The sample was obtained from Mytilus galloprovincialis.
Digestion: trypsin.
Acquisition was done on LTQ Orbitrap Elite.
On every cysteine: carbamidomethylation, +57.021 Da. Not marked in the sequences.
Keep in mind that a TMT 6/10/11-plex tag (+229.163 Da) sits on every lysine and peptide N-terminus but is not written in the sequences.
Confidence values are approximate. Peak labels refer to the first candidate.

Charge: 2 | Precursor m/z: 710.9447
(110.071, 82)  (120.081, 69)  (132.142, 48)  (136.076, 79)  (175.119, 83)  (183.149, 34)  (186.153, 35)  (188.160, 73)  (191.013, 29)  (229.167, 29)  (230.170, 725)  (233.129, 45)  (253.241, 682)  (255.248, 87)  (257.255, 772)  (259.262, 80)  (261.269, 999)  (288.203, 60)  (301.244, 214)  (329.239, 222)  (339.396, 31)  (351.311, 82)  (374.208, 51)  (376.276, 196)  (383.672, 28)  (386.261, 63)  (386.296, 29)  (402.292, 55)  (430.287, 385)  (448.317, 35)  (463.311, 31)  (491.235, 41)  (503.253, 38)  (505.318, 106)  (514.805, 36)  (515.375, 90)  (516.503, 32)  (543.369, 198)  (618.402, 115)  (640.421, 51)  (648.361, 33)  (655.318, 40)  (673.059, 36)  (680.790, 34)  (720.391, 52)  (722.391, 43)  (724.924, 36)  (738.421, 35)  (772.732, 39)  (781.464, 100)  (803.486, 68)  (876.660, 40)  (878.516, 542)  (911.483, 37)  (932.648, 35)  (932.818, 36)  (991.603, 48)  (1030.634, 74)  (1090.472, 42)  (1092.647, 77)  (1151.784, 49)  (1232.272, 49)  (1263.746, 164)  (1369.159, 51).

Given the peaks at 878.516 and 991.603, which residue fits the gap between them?
They sit 113.087 apart, and that matches leucine or isoleucine (L/I) (residue mass 113.084).

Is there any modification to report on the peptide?
Nope.

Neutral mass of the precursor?
It comes to 1419.875 Da, via (m/z − 1.00728) × 2.

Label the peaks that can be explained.
| m/z | ion |
|---|---|
| 376.276 | y1 |
| 505.318 | y2 |
| 618.402 | y3 |
| 781.464 | y4 |
| 878.516 | y5 |
| 991.603 | y6 |
| 1092.647 | y7 |
| 329.239 | b1 |
| 430.287 | b2 |
| 543.369 | b3 |
| 640.421 | b4 |
| 803.486 | b5 |
| 301.244 | a1 |
| 402.292 | a2 |
| 515.375 | a3 |
| 374.208 | LPY internal |
| 503.253 | PYLE internal |
| 136.076 | immonium Y |
| 230.170 | whole tag |

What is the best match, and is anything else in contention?
VTLPYLEK - 0.99

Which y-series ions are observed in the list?
y1, y2, y3, y4, y5, y6 and y7.

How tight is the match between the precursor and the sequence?
Error in ppm: +0.4 (calculated m/z 710.9444).